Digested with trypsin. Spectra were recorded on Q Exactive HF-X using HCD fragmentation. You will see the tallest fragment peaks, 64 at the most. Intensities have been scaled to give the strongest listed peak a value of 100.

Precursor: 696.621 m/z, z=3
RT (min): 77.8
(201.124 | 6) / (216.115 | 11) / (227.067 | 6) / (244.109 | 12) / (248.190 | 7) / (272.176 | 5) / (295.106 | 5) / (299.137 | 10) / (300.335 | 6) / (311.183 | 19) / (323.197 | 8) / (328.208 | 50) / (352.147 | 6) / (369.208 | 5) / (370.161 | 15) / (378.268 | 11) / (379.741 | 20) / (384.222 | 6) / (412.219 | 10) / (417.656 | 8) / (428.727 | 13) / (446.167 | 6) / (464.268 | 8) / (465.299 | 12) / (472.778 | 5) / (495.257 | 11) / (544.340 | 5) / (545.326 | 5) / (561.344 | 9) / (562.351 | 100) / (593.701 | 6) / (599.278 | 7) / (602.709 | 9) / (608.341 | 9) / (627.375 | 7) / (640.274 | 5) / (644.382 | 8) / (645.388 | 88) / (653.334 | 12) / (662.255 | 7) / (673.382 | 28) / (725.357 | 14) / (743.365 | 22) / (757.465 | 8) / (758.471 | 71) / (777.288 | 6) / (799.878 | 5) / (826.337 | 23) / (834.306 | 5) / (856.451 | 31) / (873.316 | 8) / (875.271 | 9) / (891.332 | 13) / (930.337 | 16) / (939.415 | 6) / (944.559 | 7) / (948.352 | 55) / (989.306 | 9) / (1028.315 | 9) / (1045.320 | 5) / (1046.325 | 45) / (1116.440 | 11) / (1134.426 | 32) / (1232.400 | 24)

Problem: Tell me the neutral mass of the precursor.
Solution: The calculation (m/z − 1.00728) × 3 returns 2086.841 Da.

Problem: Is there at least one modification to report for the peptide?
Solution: Yes. Modification entry: a SILAC label on K1, phosphorylation on S4, phosphorylation on T13 and a SILAC label on K18.

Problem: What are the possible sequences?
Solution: K(+4.03)DDS(+79.97)DDDGGGWIT(+79.97)PSNIK(+4.03) (very high, 99%)

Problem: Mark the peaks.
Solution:
216.12  int. GW-CO
244.11  int. GW
295.11  int. IT(+79.97)
299.14  int. PSN
323.20  y6-H3PO4++
378.27  y3
379.74  y7-H3PO4++
412.22  int. PSNI
417.66  b8-H3PO4++
428.73  y7++
446.17  b9-H3PO4++
465.30  y4
472.78  y8-H3PO4++
544.34  y5-H2O
545.33  y5-NH3
562.35  y5
645.39  y6-H3PO4
662.26  b6-H3PO4
725.36  y6-H2O
743.37  y6
758.47  y7-H3PO4
777.29  b7-H3PO4
834.31  b8-H3PO4
856.45  y7
875.27  b7
891.33  b9-H3PO4
944.56  y8-H3PO4
948.35  b10-H3PO4
989.31  b9
1028.32  b10-H2O
1046.33  b10
1134.43  b11-H3PO4
1232.40  b11